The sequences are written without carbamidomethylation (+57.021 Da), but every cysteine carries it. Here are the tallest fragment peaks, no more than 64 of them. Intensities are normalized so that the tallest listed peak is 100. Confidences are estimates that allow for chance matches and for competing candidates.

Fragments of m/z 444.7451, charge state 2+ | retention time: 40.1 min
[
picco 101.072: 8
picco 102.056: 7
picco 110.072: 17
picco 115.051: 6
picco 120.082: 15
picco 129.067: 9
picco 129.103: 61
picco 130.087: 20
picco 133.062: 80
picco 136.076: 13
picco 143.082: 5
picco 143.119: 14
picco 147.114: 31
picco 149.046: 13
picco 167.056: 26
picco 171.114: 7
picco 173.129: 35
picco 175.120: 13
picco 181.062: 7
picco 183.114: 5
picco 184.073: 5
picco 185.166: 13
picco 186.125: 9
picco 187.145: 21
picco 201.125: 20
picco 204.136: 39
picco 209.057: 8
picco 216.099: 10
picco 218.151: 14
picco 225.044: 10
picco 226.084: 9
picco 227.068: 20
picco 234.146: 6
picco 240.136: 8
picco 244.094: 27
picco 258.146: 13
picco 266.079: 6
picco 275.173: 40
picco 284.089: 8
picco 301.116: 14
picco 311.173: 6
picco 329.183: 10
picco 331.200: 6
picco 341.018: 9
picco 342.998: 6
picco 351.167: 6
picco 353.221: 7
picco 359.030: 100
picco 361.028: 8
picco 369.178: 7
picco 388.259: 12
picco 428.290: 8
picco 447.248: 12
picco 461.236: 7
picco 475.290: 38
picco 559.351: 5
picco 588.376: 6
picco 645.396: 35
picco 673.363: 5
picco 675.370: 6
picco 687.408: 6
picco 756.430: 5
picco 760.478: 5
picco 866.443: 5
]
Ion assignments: 129.103 y1-H2O+; 275.173 y3+; 204.136 y2+; 475.290 y5+; 645.396 y7+; 147.114 y1+; 244.094 b2+; 227.068 b2-NH3+; 130.087 y1-NH3+; 301.116 b3+; 258.146 y3-NH3+; 388.259 y4+; 329.183 int(SLAG); 216.099 a2+; 186.125 y2-H2O+; 226.084 b2-H2O+; 101.072 immonium Q; 284.089 b3-NH3+; 588.376 y6+; 756.430 y8-NH3+
Plausible peptides:
- DQGISLAGK: 99%
Formula: C37H65N11O14 | Matched intensity: 41% | Backbone bonds with an ion: 7 of 8 | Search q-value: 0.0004 | Protein: Ssh1p (SSH1, A0A1D8PDL0) | Protein's organism: Candida albicans | Stretches of unproven order: D1-Q2

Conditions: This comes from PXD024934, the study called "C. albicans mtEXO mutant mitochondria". Material from Candida albicans was analysed. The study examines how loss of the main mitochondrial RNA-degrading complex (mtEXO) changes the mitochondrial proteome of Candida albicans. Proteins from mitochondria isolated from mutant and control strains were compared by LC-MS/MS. Experimental condition: material: isolated mitochondria; extract: FASP trypsin digest. The digestion used trypsin. Spectra were acquired by HCD fragmentation; the instrument was LTQ Orbitrap Elite.